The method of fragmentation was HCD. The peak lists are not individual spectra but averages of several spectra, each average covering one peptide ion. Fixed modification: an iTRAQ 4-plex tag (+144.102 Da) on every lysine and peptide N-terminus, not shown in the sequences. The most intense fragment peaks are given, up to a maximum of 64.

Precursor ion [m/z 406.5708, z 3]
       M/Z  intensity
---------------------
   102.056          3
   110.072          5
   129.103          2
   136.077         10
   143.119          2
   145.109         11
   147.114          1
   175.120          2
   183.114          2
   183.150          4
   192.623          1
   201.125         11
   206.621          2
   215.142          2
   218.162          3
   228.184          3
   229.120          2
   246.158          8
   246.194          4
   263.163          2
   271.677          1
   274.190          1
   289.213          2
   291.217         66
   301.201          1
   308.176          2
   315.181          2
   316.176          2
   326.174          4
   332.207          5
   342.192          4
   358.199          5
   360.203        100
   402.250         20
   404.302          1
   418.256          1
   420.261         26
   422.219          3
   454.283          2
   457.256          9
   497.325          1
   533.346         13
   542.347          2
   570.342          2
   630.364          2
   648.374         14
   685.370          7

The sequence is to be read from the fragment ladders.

A neutral mass of 1216.691 Da follows from the precursor at m/z 406.5708 with charge 3+.

y-ion series, C-terminus onward, starting at 19.018 (water plus a proton):
y1 291.217: +272.199 = K(+144.10)
y2 420.261: +129.044 = E
y3 533.346: +113.085 = L/I
y4 648.374: +115.028 = D
From: last y ion; to: whole peptide (MH+); difference: 569.32 = unidentified residues

b ions, from the N-terminus, starting at a proton (1.007):
b1 246.158: +245.151 = T with the terminal +144.10
b2 360.203: +114.045 = N
b3 457.256: +97.053 = P
b4 570.342: +113.086 = L/I
b5 685.370: +115.028 = D
MH+ less water exceeds the last b ion by 514.32, corresponding to unidentified residues

The peptide matched here is TNPLDLEK; its mass is calculated as 1216.691 Da. The ladders do not distinguish L from I.

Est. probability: 99%
Explained peaks:
mz,ion
102.06,imm(E)
145.11,intact tag
201.13,int(LD-CO)
218.16,a1+
229.12,int(LD)
246.16,b1+
274.19,y1-NH3+
291.22,y1+
316.18,y4-NH3++
326.17,int(PLD)
332.21,a2+
342.19,b2-H2O+
360.20,b2+
402.25,y2-H2O+
420.26,y2+
457.26,b3+
533.35,y3+
542.35,a4+
570.34,b4+
630.36,y4-H2O+
648.37,y4+
685.37,b5+